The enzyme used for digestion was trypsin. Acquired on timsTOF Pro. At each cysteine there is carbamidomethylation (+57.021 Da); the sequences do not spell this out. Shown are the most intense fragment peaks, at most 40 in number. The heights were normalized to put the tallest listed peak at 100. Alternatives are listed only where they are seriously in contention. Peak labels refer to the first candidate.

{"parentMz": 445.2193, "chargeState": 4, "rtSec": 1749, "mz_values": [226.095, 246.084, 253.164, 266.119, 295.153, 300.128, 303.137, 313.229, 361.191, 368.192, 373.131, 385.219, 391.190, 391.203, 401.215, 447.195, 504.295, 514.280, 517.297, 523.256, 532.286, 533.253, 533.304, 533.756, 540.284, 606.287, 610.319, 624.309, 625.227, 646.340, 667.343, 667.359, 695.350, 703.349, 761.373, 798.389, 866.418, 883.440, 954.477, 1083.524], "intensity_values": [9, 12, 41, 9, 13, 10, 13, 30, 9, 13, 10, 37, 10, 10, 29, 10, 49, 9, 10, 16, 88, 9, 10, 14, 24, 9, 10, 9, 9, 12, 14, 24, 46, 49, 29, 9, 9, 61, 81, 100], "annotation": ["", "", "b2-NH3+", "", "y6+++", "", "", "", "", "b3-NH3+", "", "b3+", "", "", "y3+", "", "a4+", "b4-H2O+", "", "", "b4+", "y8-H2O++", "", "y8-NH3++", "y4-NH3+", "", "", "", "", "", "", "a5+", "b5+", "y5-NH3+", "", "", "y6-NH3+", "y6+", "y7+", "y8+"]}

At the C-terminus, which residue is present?
Arginine, R.

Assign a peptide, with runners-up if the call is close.
1) IRDFYEAYYRPER: almost certain

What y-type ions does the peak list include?
y3, y6, y7 and y8.

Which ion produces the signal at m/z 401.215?
The ion y3+ accounts for m/z 401.215: the last 3 residues (PER), charge 1+.